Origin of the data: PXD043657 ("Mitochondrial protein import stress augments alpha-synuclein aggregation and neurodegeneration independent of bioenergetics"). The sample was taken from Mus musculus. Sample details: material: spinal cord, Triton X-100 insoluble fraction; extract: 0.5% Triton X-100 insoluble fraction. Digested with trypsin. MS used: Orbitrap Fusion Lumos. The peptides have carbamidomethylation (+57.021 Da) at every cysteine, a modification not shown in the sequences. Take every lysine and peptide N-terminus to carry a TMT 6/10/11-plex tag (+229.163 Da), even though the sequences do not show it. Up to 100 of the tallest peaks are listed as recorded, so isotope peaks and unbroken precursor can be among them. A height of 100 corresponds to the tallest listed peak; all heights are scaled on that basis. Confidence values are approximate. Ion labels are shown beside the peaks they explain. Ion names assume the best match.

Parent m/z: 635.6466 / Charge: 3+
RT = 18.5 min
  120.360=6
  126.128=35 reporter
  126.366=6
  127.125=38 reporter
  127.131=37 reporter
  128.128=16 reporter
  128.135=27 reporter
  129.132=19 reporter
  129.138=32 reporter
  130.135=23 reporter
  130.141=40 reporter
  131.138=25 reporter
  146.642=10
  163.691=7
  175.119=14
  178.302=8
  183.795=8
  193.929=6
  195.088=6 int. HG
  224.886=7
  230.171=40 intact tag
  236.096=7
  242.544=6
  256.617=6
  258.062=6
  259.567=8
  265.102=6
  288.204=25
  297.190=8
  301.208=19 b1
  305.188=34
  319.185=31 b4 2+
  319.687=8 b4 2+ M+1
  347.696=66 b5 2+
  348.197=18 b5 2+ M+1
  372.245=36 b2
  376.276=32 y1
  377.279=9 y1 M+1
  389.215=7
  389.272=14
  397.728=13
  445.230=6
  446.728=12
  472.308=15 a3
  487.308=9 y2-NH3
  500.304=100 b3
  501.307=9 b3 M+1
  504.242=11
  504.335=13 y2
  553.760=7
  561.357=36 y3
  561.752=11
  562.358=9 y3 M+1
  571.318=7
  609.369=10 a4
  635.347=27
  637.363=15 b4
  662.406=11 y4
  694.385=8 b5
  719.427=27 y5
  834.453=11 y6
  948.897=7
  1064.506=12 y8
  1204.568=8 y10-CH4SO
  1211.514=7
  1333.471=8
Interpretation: AAQHGM(ox)DDDGTGQK
Chance of being right: 99%
Modified residues: oxidation on M6; Molecular formula: C71[13C]8H127N21[15N]2O29S; Mass error: +4.2 ppm; Matched intensity: 73%; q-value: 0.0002; Species: Mus musculus; Cleavage: one end was not made by the enzyme; Order taken from the database: none